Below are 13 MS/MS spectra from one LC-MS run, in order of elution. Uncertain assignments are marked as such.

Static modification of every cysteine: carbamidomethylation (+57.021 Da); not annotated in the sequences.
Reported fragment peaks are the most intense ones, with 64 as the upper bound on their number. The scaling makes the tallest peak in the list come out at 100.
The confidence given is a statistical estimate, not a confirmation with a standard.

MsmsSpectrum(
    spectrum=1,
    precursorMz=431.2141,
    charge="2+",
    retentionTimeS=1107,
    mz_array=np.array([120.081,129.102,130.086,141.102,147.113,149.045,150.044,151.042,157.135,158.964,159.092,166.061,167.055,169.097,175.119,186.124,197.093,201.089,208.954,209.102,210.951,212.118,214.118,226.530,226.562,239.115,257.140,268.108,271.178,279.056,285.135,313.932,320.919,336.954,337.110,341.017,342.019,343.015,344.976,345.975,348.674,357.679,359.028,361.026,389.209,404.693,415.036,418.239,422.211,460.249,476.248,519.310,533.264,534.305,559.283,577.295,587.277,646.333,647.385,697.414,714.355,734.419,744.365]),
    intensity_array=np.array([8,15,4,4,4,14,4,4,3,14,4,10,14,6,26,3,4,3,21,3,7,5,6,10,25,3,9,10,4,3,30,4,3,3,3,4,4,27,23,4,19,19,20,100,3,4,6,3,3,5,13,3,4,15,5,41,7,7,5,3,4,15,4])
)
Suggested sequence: unidentified
Precursor neutral mass: 860.414 Da

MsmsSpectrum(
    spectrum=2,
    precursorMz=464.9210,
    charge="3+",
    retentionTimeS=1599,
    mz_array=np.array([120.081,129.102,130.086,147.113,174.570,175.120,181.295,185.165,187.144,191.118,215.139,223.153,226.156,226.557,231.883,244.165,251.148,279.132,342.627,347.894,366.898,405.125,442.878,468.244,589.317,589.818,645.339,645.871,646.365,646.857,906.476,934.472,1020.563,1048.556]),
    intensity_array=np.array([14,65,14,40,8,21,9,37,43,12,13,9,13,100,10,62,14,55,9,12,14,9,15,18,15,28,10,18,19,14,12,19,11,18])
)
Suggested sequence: none found
Precursor neutral mass: 1391.741 Da

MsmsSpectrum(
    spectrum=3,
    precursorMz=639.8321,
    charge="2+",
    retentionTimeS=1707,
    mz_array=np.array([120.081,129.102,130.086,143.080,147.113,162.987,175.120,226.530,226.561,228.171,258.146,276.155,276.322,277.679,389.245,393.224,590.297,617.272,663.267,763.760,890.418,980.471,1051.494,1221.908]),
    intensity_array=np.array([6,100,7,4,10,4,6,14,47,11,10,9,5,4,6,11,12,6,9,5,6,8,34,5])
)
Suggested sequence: VKADEEFAIEK (confidence 98%)
Precursor neutral mass: 1277.650 Da
Residues whose order the peaks leave open: A3-A8
Peak annotations: 147.113 y1, 276.155 y2, 389.245 y3, 1051.494 y9, 590.297 y10++, 228.171 b2, 890.418 b8, 129.102 y1-H2O, 130.086 y1-NH3, 258.146 y2-H2O, 120.081 immonium F

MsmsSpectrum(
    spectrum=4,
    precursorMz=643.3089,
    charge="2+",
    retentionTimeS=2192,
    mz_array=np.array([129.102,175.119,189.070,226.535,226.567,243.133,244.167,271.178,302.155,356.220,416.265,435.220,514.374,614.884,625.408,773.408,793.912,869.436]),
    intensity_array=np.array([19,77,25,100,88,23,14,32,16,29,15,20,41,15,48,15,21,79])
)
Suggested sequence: MGLDPEAEAQPK (confidence 90%)
Precursor neutral mass: 1284.603 Da
Residues whose order the peaks leave open: M1-G2, P5-Q10, P11-K12
Peak annotations: 244.167 y2, 869.436 y8, 435.220 y8++, 189.070 b2, 302.155 b3, 129.102 y1-H2O

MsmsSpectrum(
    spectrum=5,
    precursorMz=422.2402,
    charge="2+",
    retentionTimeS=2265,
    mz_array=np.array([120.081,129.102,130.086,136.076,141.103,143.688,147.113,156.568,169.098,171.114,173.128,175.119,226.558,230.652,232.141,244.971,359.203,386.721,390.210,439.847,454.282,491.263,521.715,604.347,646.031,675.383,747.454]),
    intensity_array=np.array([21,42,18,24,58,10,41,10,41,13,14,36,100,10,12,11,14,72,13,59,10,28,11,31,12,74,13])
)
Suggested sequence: unassigned
Precursor neutral mass: 842.466 Da

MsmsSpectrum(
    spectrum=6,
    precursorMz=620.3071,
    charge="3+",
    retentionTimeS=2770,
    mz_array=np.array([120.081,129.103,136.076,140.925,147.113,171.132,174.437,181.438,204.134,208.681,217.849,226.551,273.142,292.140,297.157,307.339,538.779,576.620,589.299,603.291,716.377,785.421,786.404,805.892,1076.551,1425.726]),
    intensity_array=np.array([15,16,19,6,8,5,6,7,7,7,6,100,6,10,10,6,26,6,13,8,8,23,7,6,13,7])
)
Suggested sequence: GSNFYLTPGHPNALEGGK (confidence 90%)
Precursor neutral mass: 1857.899 Da
Residues whose order the peaks leave open: G1-L6, P8-H10, P11-G16
Peak annotations: 147.113 y1, 204.134 y2, 785.421 y8, 1076.551 y11, 538.779 y11++, 589.299 y12++, 129.103 y1-H2O, 292.140 int(PGH), 120.081 immonium F, 136.076 immonium Y

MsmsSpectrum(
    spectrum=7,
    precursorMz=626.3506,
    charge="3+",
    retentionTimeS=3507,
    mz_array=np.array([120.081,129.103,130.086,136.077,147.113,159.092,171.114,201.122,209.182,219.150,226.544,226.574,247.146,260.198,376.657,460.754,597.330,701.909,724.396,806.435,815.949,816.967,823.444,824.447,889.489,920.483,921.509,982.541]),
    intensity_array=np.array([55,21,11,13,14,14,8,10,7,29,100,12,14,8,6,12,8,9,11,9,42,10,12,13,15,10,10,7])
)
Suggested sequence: VFALLREESEKVSELK (confidence 90%)
Precursor neutral mass: 1876.030 Da
Residues whose order the peaks leave open: A3-E14
Peak annotations: 147.113 y1, 260.198 y2, 815.949 y14++, 889.489 y15++, 247.146 b2, 129.103 y1-H2O, 130.086 y1-NH3, 219.150 a2, 120.081 immonium F

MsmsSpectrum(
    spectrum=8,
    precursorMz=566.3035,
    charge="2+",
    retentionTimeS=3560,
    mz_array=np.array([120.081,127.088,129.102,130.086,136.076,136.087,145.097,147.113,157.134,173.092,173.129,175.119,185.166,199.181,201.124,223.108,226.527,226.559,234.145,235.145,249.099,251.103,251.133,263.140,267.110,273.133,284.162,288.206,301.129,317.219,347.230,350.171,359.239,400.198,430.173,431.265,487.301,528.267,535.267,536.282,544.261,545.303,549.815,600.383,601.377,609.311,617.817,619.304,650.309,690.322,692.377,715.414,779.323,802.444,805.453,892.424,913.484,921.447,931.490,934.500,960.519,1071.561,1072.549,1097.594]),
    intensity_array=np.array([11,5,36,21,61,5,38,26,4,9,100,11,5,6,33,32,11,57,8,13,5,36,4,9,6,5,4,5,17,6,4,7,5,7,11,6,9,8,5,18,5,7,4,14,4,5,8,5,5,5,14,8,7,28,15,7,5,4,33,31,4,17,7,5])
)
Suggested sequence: SLETQVADIR (confidence 45%) / something else (confidence 55%)
Precursor neutral mass: 1130.592 Da
Peak annotations: 175.119 y1, 288.206 y2, 802.444 y7, 931.490 y8, 201.124 b2, 913.484 y8-H2O, 173.129 a2
Probably co-isolated: ISYVYHELFNNGIK (3+, m/z 566.29): 147.113 y1, 317.219 y3, 431.265 y4, 545.303 y5, 692.377 y6, 805.453 y7, 892.424 b7, 934.500 y8, 1071.561 y9

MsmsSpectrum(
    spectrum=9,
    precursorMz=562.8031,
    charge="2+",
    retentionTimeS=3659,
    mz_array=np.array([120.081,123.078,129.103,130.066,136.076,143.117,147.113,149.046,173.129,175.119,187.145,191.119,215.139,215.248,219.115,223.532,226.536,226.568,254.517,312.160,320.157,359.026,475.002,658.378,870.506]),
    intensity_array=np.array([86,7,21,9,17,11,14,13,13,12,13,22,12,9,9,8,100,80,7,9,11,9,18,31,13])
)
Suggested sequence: FATFPDVVTK (confidence 70%) / something else (confidence 30%)
Precursor neutral mass: 1123.592 Da
Peak annotations: 147.113 y1, 658.378 y6, 219.115 b2, 320.157 b3, 129.103 y1-H2O, 191.119 a2, 120.081 immonium F

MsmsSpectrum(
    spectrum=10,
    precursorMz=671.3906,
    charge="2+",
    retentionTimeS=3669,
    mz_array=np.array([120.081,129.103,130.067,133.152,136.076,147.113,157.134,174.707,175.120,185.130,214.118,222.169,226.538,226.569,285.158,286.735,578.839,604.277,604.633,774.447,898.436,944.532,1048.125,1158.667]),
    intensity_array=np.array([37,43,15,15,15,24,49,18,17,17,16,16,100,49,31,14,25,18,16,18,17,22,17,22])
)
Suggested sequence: AIGGVVAADNLLTK (confidence 75%) / something else (confidence 25%)
Precursor neutral mass: 1340.767 Da
Peak annotations: 147.113 y1, 774.447 y7, 944.532 y9, 185.130 b2, 129.103 y1-H2O, 157.134 a2, 214.118 int(GGV)

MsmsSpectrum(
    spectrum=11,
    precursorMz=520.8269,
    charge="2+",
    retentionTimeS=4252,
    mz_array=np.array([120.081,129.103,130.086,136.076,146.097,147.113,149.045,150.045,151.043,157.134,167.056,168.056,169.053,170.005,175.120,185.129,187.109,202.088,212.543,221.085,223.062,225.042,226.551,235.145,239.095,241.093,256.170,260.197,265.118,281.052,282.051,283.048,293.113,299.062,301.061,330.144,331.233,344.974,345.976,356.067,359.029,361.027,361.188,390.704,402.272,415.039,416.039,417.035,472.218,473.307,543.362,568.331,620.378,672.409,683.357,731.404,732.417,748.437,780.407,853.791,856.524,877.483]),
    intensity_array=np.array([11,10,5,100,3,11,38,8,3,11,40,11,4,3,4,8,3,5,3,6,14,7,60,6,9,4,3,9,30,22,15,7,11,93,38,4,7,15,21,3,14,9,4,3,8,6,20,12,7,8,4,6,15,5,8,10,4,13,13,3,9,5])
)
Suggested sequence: ALALELAIAR (confidence 45%) / something else (confidence 55%)
Precursor neutral mass: 1039.639 Da
Peak annotations: 175.120 y1, 543.362 y5, 672.409 y6, 856.524 y8, 185.129 b2, 256.170 b3, 157.134 a2

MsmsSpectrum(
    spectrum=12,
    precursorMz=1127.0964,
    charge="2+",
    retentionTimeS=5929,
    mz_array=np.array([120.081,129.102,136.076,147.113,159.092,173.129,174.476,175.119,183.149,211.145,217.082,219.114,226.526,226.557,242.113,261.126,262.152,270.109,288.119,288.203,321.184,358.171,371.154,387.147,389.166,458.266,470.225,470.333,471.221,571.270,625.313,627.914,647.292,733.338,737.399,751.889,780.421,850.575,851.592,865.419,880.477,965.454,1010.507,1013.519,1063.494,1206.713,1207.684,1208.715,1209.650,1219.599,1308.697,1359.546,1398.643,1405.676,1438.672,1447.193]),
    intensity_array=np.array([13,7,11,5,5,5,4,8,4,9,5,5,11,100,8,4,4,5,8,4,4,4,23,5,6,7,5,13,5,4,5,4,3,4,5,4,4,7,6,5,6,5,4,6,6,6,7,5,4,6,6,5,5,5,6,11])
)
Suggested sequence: DGVDIAFVDDPQMPGLIPLIK (confidence 85%) / something else (confidence 15%)
Precursor neutral mass: 2252.178 Da
Residues whose order the peaks leave open: D1-D4, I5-A6, F7-D10, P11-M13, P14-I17, P18-I20
Peak annotations: 147.113 y1, 470.333 y4, 850.575 y8, 1206.713 y11, 387.147 b4, 571.270 b6, 129.102 y1-H2O, 120.081 immonium F

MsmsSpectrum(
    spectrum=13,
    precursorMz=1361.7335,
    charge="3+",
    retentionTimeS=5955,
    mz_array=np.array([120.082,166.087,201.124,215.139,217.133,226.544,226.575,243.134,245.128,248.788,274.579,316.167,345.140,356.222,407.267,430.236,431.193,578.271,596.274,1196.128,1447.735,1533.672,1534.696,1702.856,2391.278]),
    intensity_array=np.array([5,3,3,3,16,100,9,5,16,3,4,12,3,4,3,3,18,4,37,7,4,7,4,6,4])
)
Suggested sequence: no confident match
Precursor neutral mass: 4082.179 Da

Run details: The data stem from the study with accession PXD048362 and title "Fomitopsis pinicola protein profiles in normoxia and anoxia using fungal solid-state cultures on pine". The sample was sourced from Fomitopsis pinicola. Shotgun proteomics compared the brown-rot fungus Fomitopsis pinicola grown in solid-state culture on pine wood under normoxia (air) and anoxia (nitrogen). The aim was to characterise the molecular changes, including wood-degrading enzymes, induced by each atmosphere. Protease: trypsin. MS/MS acquired on Orbitrap Exploris 480.